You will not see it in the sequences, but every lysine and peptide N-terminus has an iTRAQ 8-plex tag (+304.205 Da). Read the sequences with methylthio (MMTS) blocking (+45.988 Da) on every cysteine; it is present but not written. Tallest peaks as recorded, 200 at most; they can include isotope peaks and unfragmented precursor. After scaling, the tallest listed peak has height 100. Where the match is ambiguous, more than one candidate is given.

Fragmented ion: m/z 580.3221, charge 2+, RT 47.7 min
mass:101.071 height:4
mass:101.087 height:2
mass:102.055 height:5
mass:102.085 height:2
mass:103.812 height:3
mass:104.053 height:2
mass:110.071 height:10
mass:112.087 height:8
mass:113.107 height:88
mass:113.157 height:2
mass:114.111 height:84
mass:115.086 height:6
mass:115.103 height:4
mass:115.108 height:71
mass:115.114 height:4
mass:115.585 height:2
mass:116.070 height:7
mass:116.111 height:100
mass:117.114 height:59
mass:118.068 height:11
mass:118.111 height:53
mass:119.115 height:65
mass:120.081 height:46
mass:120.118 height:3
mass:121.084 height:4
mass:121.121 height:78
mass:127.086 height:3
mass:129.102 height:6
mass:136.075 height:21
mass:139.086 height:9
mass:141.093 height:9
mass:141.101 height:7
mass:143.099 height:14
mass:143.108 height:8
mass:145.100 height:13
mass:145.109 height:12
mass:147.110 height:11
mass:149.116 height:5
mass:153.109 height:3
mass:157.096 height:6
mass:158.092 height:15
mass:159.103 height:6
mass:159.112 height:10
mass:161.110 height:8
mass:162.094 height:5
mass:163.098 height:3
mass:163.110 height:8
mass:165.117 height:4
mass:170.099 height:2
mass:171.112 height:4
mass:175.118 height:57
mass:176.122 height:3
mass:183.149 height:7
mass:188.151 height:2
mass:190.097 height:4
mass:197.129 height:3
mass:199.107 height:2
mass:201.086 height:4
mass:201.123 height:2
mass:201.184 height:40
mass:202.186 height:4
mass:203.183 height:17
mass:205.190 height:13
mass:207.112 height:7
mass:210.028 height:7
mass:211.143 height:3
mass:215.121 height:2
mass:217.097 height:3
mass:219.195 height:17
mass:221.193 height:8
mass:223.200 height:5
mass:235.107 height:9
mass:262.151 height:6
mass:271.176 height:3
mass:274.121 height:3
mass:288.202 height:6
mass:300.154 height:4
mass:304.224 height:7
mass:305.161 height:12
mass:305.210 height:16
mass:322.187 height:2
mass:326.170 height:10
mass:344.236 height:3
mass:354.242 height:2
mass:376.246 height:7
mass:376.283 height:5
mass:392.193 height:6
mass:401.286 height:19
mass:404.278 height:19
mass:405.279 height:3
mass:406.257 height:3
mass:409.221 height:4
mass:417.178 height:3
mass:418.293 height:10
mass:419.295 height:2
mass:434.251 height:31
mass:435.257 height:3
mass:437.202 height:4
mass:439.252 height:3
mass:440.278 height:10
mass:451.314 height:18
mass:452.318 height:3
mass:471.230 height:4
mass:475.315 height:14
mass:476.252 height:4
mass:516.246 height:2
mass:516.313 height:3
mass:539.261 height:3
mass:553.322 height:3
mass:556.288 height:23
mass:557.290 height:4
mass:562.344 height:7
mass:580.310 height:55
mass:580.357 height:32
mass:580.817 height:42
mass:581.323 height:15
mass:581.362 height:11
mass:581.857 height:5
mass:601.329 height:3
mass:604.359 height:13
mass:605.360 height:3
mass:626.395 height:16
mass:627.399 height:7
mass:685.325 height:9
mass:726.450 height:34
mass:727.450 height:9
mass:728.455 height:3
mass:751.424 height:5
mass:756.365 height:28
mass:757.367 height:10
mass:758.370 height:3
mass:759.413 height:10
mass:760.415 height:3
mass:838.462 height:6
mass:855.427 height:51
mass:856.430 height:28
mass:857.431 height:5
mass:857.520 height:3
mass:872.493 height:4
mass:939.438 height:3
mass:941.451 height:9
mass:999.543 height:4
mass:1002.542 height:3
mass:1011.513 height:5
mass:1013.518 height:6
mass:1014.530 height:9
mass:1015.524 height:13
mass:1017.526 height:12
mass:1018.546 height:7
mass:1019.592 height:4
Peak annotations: 102.06: imm E, 112.09: imm R-NH3, 113.11: tag reporter, 114.11: tag reporter, 115.10: tag reporter, 115.11: tag reporter, 115.11: tag reporter, 116.11: tag reporter, 117.11: tag reporter, 118.11: tag reporter, 119.12: tag reporter, 120.12: tag reporter, 121.12: tag reporter, 158.09: y1-NH3, 175.12: y1, 176.12: y1+i, 305.16: y2-NH3, 305.21: cleaved tag, 322.19: y2, 376.28: a1, 392.19: y3-NH3, 404.28: b1, 405.28: b1+i, 409.22: y3, 475.32: b2, 539.26: y4-NH3, 556.29: y4, 557.29: y4+i, 604.36: b3, 605.36: b3+i, 685.33: y5, 751.42: b4, 756.37: y6, 757.37: y6+i, 758.37: y6+2i, 838.46: b5
Rank 1: VAEFSFR [99%]
Formula: C47[13C]7H82N13[15N]O14 | Residues whose order the peaks leave open: none

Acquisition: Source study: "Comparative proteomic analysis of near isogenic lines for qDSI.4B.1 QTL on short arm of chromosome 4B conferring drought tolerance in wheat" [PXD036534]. The analysed material came from Triticum aestivum. Sample details: strain: near-isogenic line pair qDSI.4B.1-8; material: flag leaf; time: 7 days after anthesis; fraction: 8. The protease here was trypsin. Mass spectrometer used: Q Exactive HF.